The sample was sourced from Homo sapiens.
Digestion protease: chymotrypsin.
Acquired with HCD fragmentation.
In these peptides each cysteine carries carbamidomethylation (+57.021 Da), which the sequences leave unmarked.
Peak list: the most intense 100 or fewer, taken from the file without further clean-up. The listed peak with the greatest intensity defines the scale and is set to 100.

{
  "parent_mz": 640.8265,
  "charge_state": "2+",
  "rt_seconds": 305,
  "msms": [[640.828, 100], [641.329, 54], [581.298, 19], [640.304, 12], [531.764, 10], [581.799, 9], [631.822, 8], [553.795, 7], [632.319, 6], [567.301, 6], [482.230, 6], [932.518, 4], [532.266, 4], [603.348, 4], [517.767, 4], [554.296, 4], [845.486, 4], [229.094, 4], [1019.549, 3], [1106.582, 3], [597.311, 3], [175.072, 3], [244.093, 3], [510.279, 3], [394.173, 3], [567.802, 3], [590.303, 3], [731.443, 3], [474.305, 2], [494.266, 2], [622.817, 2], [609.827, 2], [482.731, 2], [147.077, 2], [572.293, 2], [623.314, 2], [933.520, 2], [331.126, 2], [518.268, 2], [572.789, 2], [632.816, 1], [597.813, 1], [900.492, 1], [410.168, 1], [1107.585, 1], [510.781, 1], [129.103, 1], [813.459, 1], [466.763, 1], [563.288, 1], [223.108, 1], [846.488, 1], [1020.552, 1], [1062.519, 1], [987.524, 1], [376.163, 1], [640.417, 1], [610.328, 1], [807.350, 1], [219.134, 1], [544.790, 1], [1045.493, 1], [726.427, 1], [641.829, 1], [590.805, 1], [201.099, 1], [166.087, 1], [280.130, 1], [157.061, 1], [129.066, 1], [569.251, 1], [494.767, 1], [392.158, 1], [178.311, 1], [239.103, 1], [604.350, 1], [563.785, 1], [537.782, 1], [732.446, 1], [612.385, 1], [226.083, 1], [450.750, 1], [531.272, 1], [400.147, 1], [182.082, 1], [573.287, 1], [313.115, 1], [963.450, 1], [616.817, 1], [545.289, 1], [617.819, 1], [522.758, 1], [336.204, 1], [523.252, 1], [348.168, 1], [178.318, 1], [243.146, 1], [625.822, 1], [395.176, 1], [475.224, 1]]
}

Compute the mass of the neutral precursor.
That works out to 1279.638 Da: (m/z − 1.00728) × 2.

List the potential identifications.
SSSSSNKERVVT
Certainty: 0.99
Competing matches: none found

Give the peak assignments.
mz,ion
147.077,a2
157.061,b2-H2O
175.072,b2
219.134,y2
243.146,int. NK
244.093,b3-H2O
331.126,b4-H2O
466.763,y8²⁺
474.305,y4
482.230,b9²⁺
482.731,b9²⁺ isotope
510.279,y9²⁺
510.781,y9²⁺ isotope
522.758,b10-H2O²⁺
523.252,b10-NH3²⁺
531.764,b10²⁺
532.266,b10²⁺ isotope
544.790,y10-H2O²⁺
545.289,y10-H2O²⁺ isotope
553.795,y10²⁺
554.296,y10²⁺ isotope
572.293,b11-H2O²⁺
581.298,b11²⁺
581.799,b11²⁺ isotope
597.311,y11²⁺
597.813,y11²⁺ isotope
603.348,y5
604.350,y5 isotope
631.822,p-H2O²⁺
632.319,p-H2O²⁺ isotope
632.816,p-H2O²⁺ 2nd isotope
640.828,p²⁺
641.329,p²⁺ isotope
641.829,p²⁺ 2nd isotope
731.443,y6
732.446,y6 isotope
807.350,b8
845.486,y7
846.488,y7 isotope
932.518,y8
933.520,y8 isotope
963.450,b9
1019.549,y9
1020.552,y9 isotope
1045.493,b10-NH3
1062.519,b10
1106.582,y10
1107.585,y10 isotope

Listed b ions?
b2, b8, b9, b10 and b11.

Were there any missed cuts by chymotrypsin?
None present.